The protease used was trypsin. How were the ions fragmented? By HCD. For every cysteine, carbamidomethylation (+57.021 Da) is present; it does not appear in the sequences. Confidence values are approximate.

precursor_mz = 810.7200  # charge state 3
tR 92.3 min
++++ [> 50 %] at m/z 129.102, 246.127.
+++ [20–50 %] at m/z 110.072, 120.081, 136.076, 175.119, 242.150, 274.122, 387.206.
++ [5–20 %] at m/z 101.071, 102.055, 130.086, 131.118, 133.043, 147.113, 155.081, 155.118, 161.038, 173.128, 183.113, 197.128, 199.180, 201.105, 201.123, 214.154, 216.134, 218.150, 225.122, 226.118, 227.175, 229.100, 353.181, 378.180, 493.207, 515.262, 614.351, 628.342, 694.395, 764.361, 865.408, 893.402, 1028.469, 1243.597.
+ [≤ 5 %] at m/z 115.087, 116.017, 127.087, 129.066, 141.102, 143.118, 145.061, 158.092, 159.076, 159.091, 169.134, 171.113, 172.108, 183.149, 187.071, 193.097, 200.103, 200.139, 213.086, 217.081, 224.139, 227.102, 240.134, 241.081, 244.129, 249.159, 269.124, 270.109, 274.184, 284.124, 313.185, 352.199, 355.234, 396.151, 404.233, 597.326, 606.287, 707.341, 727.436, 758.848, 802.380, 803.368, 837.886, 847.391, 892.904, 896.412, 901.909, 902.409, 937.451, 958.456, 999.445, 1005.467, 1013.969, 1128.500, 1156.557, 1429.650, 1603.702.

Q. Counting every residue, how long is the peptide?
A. 22 residues long.

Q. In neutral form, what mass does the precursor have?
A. The calculation (m/z − 1.00728) × 3 returns 2429.138 Da.

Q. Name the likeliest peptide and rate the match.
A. CLLQIQASSGESKYTGTLDCAK, probability 0.90

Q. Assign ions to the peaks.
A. 147.113 = y1 | 218.150 = y2 | 378.180 = y3 | 493.207 = y4 | 606.287 = y5 | 707.341 = y6 | 764.361 = y7 | 865.408 = y8 | 1028.469 = y9 | 1156.557 = y10 | 1243.597 = y11 | 1429.650 = y13 | 758.848 = y14++ | 837.886 = y16++ | 901.909 = y17++ | 958.456 = y18++ | 274.122 = b2 | 387.206 = b3 | 515.262 = b4 | 628.342 = b5 | 129.102 = y1-H2O | 130.086 = y1-NH3 | 200.139 = y2-H2O | 201.123 = y2-NH3 | 847.391 = y8-H2O | 892.904 = y17-H2O++ | 893.402 = y17-NH3++ | 1013.969 = y19-NH3++ | 133.043 = a1 | 246.127 = a2 | 145.061 = internal SG | 159.076 = internal AS | 172.108 = internal QA-CO | 187.071 = internal GE | 199.180 = internal LL-CO | 200.103 = internal QA | 214.154 = internal LQ-CO | 216.134 = internal SK | 217.081 = internal ES | 227.175 = internal LL | 242.150 = internal LQ | 313.185 = internal IQA | 355.234 = internal LLQ | 101.071 = Imm-Q | 102.055 = Imm-E | 136.076 = Imm-Y | 902.409 = y17++ M+1

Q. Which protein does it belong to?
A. Mitochondrial carnitine/acylcarnitine carrier protein (SLC25A20, O43772), residues 136 to 157.

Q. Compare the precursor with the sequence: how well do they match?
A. Since the calculated m/z is 810.7262, the error works out to -7.6 ppm.

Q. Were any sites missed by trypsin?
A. The count is 1, after K13.